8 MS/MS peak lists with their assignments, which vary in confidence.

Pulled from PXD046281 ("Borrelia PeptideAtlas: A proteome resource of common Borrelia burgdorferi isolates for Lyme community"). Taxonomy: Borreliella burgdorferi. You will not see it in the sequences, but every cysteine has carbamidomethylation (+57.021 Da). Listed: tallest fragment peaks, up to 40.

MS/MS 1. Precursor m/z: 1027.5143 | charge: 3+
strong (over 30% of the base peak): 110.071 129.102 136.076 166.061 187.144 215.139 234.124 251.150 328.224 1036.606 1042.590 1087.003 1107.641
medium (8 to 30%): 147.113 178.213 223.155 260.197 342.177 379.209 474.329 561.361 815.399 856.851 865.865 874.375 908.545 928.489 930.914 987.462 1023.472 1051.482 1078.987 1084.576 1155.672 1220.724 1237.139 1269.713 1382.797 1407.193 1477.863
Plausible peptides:
* IHQNN[Deamidated]GLDTENNHN[Deamidated]GSLLAGAYAISTLIK [weak, 55%]
* IHQNN[Deamidated]GLDTENN[Deamidated]HNGSLLAGAYAISTLIK [very weak, 10%]
* IHQNN[Deamidated]GLDTEN[Deamidated]NHNGSLLAGAYAISTLIK [very weak, 10%]
* IHQN[Deamidated]NGLDTENNHN[Deamidated]GSLLAGAYAISTLIK [very weak, 10%]
Ions assigned for the leading candidate:
147.113 y1 +K
260.197 y2 +I
187.144 y3(2+) +L
474.329 y4 +T
561.361 y5 +S
908.545 y8 +YAI
1036.606 y10 +GA
1107.641 y11 +A
1220.724 y12 +L
1477.863 y15 +GSL
1237.139 y24(2+)
251.150 b2 +IH
379.209 b3 +Q
874.375 b16(2+)
930.914 b17(2+) +L
1051.482 b20(2+) +LAG
1087.003 b21(2+) +A
129.102 y1-H2O
1407.193 y27-NH3(2+)
223.155 a2
215.139 internal TL
328.224 internal TLI
110.071 imm. H
136.076 imm. Y

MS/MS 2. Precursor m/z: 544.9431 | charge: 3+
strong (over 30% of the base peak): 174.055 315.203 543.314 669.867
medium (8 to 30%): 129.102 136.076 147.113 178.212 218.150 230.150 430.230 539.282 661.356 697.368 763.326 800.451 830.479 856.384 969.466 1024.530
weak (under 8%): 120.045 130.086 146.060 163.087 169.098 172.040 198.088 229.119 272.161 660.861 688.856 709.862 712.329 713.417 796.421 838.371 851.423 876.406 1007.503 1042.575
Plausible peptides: unassigned

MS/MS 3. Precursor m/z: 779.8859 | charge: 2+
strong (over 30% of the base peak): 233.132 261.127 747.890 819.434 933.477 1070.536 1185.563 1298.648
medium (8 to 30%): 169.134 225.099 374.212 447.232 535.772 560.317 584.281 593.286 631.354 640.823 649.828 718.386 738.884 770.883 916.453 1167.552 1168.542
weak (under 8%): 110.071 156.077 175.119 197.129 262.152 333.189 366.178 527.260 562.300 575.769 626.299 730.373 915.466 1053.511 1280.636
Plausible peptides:
* M[Oxidation]IIN[Deamidated]HNTSAINASR [very strong, 99%]
Mods: oxidation on M1 and deamidation on N4 | Formula: C63H107N21O23S | Order not shown by the fragments: M1-I2
Ions assigned:
175.119 y1 +R
262.152 y2 +S
333.189 y3 +A
447.232 y4 +N
560.317 y5 +I
631.354 y6 +A
718.386 y7 +S
819.434 y8 +T
933.477 y9 +N
1070.536 y10 +H
535.772 y10(2+)
1185.563 y11 +N[Deamidated]
593.286 y11(2+)
1298.648 y12 +I
649.828 y12(2+)
261.127 b2 +M[Oxidation]I
374.212 b3 +I
626.299 b5 +N[Deamidated]H
915.466 y9-H2O
916.453 y9-NH3
1053.511 y10-NH3
527.260 y10-NH3(2+)
1167.552 y11-H2O
1168.542 y11-NH3
584.281 y11-H2O(2+)
197.129 b2-CH4SO
562.300 b5-CH4SO
233.132 a2
747.890 parent-CH4SO(2+)
770.883 parent-H2O(2+)
366.178 internal IN[Deamidated]H
110.071 imm. H

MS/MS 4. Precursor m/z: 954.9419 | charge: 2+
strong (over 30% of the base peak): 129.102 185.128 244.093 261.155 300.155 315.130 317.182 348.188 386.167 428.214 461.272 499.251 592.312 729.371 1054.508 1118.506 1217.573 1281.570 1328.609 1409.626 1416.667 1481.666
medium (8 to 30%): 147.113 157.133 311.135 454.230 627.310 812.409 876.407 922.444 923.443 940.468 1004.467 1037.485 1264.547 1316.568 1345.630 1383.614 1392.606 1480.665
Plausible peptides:
* IADQAQYNQM[Oxidation]HMLSNK via the M+1 peak [very strong, 99%]
Mods: oxidation on M10 | Formula: C79H126N24O27S2 | Order not shown by the fragments: I1-A2
Ions assigned:
147.113 y1 +K
261.155 y2 +N
348.188 y3 +S
461.272 y4 +L
592.312 y5 +M
729.371 y6 +H
876.407 y7 +M[Oxidation]
1004.467 y8 +Q
1118.506 y9 +N
1281.570 y10 +Y
1409.626 y11 +Q
1480.665 y12 +A
185.128 b2 +IA
300.155 b3 +D
428.214 b4 +Q
499.251 b5 +A
627.310 b6 +Q
1316.568 b11
129.102 y1-H2O
812.409 y7-CH4SO
940.468 y8-CH4SO
1054.508 y9-CH4SO
1217.573 y10-CH4SO
1264.547 y10-NH3
1345.630 y11-CH4SO
1392.606 y11-NH3
1416.667 y12-CH4SO
1383.614 b12-CH4SO
157.133 a2
922.444 parent-CH4SO(2+)
244.093 internal DQ
315.130 internal ADQ
386.167 internal ADQA
1481.666 y12 isotope

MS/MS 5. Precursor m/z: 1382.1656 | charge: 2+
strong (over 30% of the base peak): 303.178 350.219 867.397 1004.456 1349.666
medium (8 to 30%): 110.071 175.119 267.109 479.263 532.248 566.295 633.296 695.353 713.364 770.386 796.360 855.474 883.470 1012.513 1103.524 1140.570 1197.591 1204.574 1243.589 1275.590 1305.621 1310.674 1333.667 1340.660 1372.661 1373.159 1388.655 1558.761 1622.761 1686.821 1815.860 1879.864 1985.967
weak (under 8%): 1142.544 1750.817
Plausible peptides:
* VLHESFGIEQGLM[Oxidation]TTVHAYTNDQR via the M+1 peak [very strong, 99%]
Mods: oxidation on M13 | Formula: C119H184N34O40S | Order not shown by the fragments: V1-L2, N21-D22
Ions assigned:
175.119 y1 +R
303.178 y2 +Q
532.248 y4 +ND
633.296 y5 +T
796.360 y6 +Y
867.397 y7 +A
1004.456 y8 +H
1103.524 y9 +V
1204.574 y10 +T
1305.621 y11 +T
1622.761 y14 +GLM[Oxidation]
1750.817 y15 +Q
1879.864 y16 +E
1142.544 y20(2+)
1275.590 y22(2+) +HE
350.219 b3 +VLH
479.263 b4 +E
566.295 b5 +S
713.364 b6 +F
770.386 b7 +G
883.470 b8 +I
1012.513 b9 +E
1140.570 b10 +Q
1197.591 b11 +G
1310.674 b12 +L
1558.761 b14 +M[Oxidation]T
1388.655 y12-CH4SO
1686.821 y15-CH4SO
1815.860 y16-CH4SO
1985.967 y18-CH4SO
1243.589 y22-CH4SO(2+)
695.353 b6-H2O
855.474 a8
1349.666 parent-CH4SO(2+)
1372.661 parent-H2O(2+)
1373.159 parent-NH3(2+)
267.109 internal HE
110.071 imm. H

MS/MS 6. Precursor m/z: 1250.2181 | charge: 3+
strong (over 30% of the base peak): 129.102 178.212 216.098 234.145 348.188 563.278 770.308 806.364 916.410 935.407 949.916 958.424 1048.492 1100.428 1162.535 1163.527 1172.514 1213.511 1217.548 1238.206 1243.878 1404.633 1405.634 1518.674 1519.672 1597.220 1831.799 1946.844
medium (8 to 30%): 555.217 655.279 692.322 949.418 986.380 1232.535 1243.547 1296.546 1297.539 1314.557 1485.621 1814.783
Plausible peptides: no peptide assigned

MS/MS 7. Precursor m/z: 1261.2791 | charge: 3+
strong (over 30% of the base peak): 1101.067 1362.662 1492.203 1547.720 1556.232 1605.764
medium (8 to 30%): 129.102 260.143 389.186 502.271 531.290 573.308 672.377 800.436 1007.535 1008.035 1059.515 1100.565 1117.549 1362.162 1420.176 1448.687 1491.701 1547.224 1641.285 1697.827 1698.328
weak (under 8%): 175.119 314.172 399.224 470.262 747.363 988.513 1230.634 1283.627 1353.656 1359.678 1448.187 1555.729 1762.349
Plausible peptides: unassigned

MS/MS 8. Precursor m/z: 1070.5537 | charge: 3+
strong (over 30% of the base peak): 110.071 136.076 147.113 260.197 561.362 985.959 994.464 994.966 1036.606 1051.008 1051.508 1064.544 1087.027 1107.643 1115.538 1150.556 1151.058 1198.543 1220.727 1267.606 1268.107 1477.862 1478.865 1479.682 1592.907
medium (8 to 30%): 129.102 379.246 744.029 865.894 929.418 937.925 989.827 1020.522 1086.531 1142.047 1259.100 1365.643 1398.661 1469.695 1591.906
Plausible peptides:
* KIHQNNGLDTEN[Deamidated]NHNGSLLAGAYAISTLIK via the M+2 peak [weak, 50%]
* KIHQNN[Deamidated]GLDTENNHNGSLLAGAYAISTLIK via the M+2 peak [very weak, 15%]
* KIHQNNGLDTENNHN[Deamidated]GSLLAGAYAISTLIK via the M+2 peak [very weak, 15%]
* KIHQNNGLDTENN[Deamidated]HNGSLLAGAYAISTLIK via the M+2 peak [very weak, 15%]
Ions assigned for the leading candidate:
147.113 y1 +K
260.197 y2 +I
561.362 y5 +STL
1036.606 y10
1107.643 y11 +A
1220.727 y12 +L
1477.862 y15 +GSL
1591.906 y16 +N
379.246 b3 +KIH
1020.522 b9
1365.643 b12 +TEN[Deamidated]
1479.682 b13 +N
865.894 b15(2+) +HN
937.925 b17(2+) +GS
994.464 b18(2+) +L
1051.008 b19(2+) +L
1086.531 b20(2+) +A
1150.556 b22(2+) +GA
1267.606 b24(2+) +YA
129.102 y1-H2O
929.418 b17-NH3(2+)
985.959 b18-NH3(2+)
1142.047 b22-NH3(2+)
1259.100 b24-NH3(2+)
110.071 imm. H
136.076 imm. Y
994.966 b18(2+) isotope
1051.508 b19(2+) isotope
1087.027 b20(2+) isotope
1151.058 b22(2+) isotope
1268.107 b24(2+) isotope
1478.865 y15 isotope
1592.907 y16 isotope